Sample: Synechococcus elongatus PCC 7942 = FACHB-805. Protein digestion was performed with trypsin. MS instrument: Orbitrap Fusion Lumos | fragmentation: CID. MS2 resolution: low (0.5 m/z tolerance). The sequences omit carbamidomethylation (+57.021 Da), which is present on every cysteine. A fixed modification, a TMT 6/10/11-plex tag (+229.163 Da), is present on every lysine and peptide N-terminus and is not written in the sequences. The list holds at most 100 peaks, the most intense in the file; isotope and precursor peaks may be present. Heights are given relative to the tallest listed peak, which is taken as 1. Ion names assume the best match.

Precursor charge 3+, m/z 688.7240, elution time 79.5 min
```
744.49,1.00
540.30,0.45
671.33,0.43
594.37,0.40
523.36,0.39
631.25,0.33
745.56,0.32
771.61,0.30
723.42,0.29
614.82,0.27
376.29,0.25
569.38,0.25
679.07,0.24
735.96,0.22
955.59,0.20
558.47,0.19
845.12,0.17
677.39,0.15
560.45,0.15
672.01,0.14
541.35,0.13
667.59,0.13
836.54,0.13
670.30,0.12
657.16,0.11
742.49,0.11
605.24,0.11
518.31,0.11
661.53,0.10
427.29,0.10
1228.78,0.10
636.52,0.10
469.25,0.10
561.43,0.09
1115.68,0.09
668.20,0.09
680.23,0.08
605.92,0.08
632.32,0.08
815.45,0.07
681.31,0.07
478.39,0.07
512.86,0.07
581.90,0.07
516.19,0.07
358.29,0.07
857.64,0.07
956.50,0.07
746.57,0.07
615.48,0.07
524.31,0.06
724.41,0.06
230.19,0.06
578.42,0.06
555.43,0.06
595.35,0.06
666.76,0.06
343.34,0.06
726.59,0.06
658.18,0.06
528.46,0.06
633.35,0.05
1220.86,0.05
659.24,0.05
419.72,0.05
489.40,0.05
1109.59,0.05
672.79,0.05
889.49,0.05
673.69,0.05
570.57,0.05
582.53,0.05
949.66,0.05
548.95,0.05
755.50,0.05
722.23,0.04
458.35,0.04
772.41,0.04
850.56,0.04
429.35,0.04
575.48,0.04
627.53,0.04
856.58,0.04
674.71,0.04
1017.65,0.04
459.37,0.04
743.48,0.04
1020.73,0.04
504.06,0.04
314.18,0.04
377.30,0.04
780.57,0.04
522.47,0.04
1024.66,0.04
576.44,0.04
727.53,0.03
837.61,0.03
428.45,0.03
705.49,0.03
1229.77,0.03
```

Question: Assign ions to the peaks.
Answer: 376.29 [y1], 523.36 [y2], 594.37 [y3], 723.42 [y4], 836.54 [y5], 949.66 [y6], 1109.59 [y7], 555.43 [y7²⁺], 605.24 [y8²⁺], 343.34 [b1], 627.53 [b4], 755.50 [b5], 856.58 [b6], 955.59 [b7], 1115.68 [b8], 558.47 [b8²⁺], 1228.78 [b9], 614.82 [b9²⁺], 671.33 [b10²⁺], 735.96 [b11²⁺], 771.61 [b12²⁺], 845.12 [b13²⁺], 358.29 [y1-H2O], 469.25 [b7-H2O²⁺], 605.92 [b9-H2O²⁺], 377.30 [y1 iso1], 524.31 [y2 iso1], 595.35 [y3 iso1], 724.41 [y4 iso1], 837.61 [y5 iso1], 956.50 [b7 iso1], 1229.77 [b9 iso1]

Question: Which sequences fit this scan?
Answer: IQVGQTVCILEAM(ox)K, 0.99